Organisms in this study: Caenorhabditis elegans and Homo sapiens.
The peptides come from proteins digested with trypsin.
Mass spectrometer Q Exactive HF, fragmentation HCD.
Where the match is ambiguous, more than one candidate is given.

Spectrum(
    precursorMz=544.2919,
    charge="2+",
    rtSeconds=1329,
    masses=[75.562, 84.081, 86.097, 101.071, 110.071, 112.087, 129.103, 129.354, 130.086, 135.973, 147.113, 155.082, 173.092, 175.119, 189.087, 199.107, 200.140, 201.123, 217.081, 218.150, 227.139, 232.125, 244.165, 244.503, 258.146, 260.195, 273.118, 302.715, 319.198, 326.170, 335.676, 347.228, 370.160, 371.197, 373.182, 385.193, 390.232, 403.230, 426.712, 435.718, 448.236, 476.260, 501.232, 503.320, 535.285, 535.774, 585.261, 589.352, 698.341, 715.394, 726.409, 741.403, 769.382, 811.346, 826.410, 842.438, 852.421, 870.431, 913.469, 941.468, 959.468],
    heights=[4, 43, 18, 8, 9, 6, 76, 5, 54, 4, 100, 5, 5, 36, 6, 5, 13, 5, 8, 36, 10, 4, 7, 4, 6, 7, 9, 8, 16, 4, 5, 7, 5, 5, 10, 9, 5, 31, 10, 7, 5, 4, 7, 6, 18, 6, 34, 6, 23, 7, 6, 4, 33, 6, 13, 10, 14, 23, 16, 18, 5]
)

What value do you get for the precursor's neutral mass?
(m/z − 1.00728) × 2 = 1086.569 Da.

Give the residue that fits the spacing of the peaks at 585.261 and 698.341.
A gap of 113.080 fits leucine or isoleucine (L/I), residue mass 113.084.

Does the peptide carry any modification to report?
No, nothing to report.

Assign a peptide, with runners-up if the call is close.
SERPDLATAK (99%)

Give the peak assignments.
imm(K-NH3): 84.08
imm(L/I): 86.10
imm(R-NH3): 112.09
y1-H2O: 129.10
y1-NH3: 130.09
y1: 147.11
int(AT-H2O): 155.08
int(AT): 173.09
a2: 189.09
y2-H2O: 200.14
y2-NH3: 201.12
b2: 217.08
y2: 218.15
y3: 319.20
int(PDL): 326.17
b3: 373.18
b7^2: 385.19
y4: 390.23
b8-H2O^2: 426.71
b8^2: 435.72
y5: 503.32
precursor-H2O^2: 535.29
precursor-NH3^2: 535.77
b5: 585.26
b6: 698.34
y7: 715.39
b7: 769.38
a8: 842.44
b8-H2O: 852.42
b8: 870.43
a9: 913.47
b9: 941.47

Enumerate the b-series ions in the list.
b2, b3, b5, b6, b7, b8 and b9.

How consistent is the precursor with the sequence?
Expected m/z 544.2907; deviation +2.1 ppm.

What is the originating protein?
Probable electron transfer flavoprotein subunit alpha, mitochondrial (F27D4.1, Q93615, Caenorhabditis elegans), residues 208 to 217.